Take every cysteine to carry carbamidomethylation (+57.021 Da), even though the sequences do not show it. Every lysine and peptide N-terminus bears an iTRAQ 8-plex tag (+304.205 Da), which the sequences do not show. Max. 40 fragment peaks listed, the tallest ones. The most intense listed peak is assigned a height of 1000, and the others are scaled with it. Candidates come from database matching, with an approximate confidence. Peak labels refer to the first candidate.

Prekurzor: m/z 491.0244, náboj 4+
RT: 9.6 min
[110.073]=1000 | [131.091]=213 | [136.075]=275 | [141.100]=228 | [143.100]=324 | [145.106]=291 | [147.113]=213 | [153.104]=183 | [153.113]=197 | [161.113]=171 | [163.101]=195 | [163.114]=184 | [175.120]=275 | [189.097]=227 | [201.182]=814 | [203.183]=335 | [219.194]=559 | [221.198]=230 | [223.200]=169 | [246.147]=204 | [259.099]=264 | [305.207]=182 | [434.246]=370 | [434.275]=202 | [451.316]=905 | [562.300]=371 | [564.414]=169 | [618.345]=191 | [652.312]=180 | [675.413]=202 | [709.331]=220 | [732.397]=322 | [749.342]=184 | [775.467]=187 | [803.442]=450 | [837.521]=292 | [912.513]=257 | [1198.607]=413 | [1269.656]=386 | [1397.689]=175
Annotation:
110.073 → Imm-H
451.316 → y1
803.442 → b5
1198.607 → b8
1269.656 → b9
1397.689 → b10
Candidate peptides: {"EQLGAHEEAQIK": 0.90}
Modified residues: only the fixed ones
Formula: C71[13C]14H141N23[15N]2O27
Calculated mass: 1960.0839 Da
Precursor mass error: -7.9 ppm
Matched intensity: 27%
Bonds covered: 5 of 11
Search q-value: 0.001
Protein: MICOS complex subunit MIC60 (Ahy_A03g011917, A0A445DS28)
Position in protein: 92-103
Taxon: Arachis hypogaea
Precursor neutral mass: 1960.068 Da
Residues the ladder does not order: E1-A5, H6-E8

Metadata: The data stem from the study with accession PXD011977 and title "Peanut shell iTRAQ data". Sampled organism(s): Arachis hypogaea. Sample conditions: run type: fraction series; material: shell; extract: high-pH reversed-phase peptide fraction; itraq channels: mixed treatment conditions. Digestion: trypsin. The data come from TripleTOF 5600.